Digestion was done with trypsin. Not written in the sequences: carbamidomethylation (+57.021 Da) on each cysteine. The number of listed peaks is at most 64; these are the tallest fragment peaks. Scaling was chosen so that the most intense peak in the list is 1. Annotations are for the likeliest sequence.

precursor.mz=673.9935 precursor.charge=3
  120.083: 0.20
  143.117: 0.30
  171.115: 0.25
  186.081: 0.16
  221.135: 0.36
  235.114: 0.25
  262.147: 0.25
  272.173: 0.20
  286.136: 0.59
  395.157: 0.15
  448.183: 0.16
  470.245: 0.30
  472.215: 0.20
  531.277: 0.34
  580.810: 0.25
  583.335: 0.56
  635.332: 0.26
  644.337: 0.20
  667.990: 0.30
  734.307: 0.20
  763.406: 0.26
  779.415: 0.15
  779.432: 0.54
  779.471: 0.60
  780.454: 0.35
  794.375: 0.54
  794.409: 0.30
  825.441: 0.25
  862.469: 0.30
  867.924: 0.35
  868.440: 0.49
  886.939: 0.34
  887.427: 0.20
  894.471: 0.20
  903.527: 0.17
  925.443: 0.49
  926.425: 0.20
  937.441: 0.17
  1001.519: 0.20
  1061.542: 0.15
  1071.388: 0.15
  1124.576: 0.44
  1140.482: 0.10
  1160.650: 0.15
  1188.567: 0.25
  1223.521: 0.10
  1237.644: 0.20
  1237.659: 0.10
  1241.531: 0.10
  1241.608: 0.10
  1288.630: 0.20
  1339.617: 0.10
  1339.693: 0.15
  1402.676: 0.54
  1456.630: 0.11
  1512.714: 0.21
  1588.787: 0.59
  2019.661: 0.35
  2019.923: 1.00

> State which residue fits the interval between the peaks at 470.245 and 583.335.
Peak-to-peak difference 113.090; matches leucine or isoleucine (L/I), residue mass 113.084.

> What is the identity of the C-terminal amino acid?
It is arginine (R).

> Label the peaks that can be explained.
262.15 y2 +SR, 470.25 y4 +AH, 583.34 y5 +I, 894.47 y8 +DPV, 1188.57 y10 +FM[+15.9949], 644.34 y11(2+) +V, 1402.68 y12 +D, 794.38 y14(2+) +GQ, 867.92 y15(2+) +F, 925.44 y16(2+) +D, 171.12 b2 +GL, 286.14 b3 +D, 1241.53 b11, 1124.58 y10-CH4SO, 635.33 y11-H2O(2+), 1512.71 y13-H2O, 472.22 b5-H2O, 1223.52 b11-H2O, 143.12 a2, 667.99 p-H2O(3+), 448.18 internal DFGQ, 120.08 imm F

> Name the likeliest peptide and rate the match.
GLDFGQDVFM[+15.9949]DPVIAHSR, probability 99%

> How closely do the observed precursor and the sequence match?
Referenced to the computed m/z of 673.9913, the error is +3.3 ppm.

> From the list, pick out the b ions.
b2, b3 and b11.